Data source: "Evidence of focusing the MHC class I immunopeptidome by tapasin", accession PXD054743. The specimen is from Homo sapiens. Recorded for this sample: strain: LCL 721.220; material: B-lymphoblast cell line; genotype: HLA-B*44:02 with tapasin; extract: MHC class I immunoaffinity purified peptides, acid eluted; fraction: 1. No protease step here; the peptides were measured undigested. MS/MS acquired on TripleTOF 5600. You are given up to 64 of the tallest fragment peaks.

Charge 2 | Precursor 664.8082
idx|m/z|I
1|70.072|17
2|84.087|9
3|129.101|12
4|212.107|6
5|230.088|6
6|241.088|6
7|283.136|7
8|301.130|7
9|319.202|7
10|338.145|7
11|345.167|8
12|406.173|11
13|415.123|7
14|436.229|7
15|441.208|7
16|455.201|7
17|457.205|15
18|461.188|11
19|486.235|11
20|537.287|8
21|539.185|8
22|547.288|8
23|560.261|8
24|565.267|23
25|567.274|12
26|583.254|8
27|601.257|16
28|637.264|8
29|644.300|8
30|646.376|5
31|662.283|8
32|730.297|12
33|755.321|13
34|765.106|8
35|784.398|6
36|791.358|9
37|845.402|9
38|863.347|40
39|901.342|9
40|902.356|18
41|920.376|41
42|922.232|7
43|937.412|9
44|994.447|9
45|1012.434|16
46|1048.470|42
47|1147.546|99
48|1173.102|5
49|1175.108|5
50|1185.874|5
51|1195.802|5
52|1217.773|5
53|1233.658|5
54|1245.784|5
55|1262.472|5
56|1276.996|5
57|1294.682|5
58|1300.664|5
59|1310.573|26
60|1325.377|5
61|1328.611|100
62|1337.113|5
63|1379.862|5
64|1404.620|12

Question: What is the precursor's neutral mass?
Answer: It is 1327.602 Da, since (m/z − 1.00728) × 2 gives that value.

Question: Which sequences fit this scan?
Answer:
1. EEARDFDGKVY [secure]

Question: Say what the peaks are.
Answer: 1328.611 -> precursor, 1147.546 -> b10, 1048.470 -> b9, 920.376 -> b8, 863.347 -> b7, 565.267 -> b10-18(2+), 902.356 -> b8-18, 601.257 -> b5, 486.235 -> b4, 583.254 -> b5-18, 301.130 -> b5(2+)

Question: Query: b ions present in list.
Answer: b4, b5, b7, b8, b9 and b10.

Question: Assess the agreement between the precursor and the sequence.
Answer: Taking 664.8095 as the calculated m/z, the error equals -2.0 ppm.